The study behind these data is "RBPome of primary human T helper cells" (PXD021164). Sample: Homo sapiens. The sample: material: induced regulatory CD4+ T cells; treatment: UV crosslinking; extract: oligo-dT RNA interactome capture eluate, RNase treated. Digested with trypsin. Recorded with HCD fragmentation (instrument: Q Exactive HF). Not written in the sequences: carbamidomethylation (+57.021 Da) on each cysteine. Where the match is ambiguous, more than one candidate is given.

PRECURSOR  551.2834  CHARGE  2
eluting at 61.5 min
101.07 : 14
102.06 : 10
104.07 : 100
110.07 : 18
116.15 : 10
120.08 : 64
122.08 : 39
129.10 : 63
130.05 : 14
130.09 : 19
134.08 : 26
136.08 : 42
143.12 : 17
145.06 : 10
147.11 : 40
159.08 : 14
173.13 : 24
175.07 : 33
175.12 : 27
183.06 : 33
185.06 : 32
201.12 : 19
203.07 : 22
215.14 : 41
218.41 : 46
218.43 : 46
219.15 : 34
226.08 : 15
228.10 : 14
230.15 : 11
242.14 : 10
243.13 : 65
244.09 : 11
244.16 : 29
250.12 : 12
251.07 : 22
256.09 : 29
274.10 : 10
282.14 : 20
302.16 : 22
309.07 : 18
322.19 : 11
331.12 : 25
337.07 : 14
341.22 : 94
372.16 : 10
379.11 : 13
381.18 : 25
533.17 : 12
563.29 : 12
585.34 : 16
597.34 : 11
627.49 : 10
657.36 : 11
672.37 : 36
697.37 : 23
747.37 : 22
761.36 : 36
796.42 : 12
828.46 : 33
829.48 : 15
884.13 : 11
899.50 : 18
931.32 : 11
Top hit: DSAGVSPFPPK - 0.99
Modified residues: none; Elemental formula: C50H76N12O16; Monoisotopic mass: 1100.5502 Da; Explained intensity: 37%; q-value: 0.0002; Taxon: Homo sapiens; Neutral mass: 1100.552 Da
Peaks accounted for: 120.08 F immonium | 129.10 y1-H2O | 130.09 y1-NH3 | 147.11 y1 | 175.07 a2 | 185.06 b2-H2O | 203.07 b2 | 244.16 y2 | 256.09 b3-H2O | 274.10 b3 | 331.12 b4 | 341.22 y3 | 585.34 y5 | 672.37 y6 | 761.36 b8 | 828.46 y8 | 899.50 y9